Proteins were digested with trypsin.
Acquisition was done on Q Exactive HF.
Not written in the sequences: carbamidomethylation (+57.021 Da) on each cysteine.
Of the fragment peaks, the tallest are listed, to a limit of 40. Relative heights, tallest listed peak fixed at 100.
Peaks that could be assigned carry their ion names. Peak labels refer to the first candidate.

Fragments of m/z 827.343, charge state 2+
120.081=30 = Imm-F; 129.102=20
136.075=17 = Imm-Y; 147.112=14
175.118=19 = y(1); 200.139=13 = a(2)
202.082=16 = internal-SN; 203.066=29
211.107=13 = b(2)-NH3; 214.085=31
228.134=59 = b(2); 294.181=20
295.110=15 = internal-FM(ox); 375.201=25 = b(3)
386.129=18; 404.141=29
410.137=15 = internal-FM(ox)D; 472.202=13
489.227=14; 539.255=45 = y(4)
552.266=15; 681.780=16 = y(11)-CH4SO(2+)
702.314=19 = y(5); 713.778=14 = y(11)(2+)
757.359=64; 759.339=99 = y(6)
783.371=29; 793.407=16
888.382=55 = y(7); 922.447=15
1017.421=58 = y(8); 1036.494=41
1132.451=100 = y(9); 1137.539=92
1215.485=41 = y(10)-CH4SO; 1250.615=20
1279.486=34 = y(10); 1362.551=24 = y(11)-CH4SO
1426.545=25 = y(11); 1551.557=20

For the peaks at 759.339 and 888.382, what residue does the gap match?
Taking the difference yields 129.043, in agreement with glutamate (E), residue mass 129.043.

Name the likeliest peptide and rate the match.
INFM(ox)DEEGYSNYR (prob. 99%)

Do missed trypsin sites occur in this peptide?
None.

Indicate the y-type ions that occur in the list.
y1, y4, y5, y6, y7, y8, y9, y10 and y11.

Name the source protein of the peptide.
Translocon-associated protein subunit delta (LOC116301435, A0A6P8II29, Actinia tenebrosa), residues 102 to 114.